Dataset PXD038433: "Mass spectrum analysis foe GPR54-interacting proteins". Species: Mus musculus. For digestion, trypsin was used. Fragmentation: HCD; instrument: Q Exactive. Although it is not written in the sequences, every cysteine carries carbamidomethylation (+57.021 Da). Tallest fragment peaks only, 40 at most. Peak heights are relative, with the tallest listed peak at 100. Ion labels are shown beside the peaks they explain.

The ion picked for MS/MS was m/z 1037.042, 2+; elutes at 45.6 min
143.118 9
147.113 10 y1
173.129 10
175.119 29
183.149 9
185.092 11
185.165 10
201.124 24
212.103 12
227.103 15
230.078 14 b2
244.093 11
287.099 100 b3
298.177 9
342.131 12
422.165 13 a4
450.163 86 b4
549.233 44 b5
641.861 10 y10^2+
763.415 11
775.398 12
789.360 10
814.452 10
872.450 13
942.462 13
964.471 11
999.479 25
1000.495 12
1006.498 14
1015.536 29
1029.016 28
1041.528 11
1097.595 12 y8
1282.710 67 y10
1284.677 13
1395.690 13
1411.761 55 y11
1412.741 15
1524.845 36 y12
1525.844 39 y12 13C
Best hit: [+43.0058]-ADGYVLEGKELEFYLRK
Reliability: 90%
Close rivals: none
Calculated mass: 2072.0579 Da
Precursor neutral mass: 2072.069 Da
Residues the ladder does not order: A1-D2, G8-K9, E10-R16